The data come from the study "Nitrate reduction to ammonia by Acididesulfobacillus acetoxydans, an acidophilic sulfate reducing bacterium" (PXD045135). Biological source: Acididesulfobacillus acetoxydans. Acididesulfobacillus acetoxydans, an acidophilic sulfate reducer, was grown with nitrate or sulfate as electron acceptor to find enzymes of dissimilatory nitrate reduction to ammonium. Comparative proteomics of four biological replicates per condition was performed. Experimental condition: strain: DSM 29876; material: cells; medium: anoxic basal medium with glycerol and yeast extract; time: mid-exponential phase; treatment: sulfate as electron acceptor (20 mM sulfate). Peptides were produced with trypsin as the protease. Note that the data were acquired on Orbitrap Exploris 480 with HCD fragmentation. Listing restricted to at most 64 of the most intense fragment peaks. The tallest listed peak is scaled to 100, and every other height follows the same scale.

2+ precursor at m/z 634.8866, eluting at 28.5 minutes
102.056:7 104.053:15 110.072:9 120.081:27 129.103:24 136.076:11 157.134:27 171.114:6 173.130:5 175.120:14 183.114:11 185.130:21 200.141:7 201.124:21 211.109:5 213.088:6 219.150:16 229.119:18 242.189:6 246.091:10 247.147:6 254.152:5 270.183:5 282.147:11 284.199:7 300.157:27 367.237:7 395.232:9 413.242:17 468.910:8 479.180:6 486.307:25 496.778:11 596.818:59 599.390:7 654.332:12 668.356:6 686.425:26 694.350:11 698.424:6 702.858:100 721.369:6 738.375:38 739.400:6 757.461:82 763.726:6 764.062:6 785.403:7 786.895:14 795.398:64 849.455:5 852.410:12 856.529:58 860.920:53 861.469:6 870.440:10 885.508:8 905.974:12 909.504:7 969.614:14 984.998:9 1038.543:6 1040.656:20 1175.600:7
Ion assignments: 175.12 = y1, 486.31 = y4, 599.39 = y5, 686.43 = y6, 757.46 = y7, 856.53 = y8, 969.61 = y9, 1040.66 = y10, 229.12 = b2, 300.16 = b3, 413.24 = b4, 211.11 = b2-H2O, 282.15 = b3-H2O, 395.23 = b4-H2O, 102.06 = a1, 201.12 = a2, 284.20 = internal-VAL
Peptide candidates: {"EVALVASIPITR": 0.99}
Chemical formula: C57H101N15O17; Calculated mass: 1267.7500 Da; Share of listed intensity explained: 34%; Bonds covered: 8 of 11; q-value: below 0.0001; Neutral mass: 1267.759 Da
Probable second peptide in the scan: QVEVLSAAGLEHQHEGLASMFKR [z=4] - 668.36 = y5, 739.40 = y6, 909.50 = y8, 1038.54 = y9, 1175.60 = y10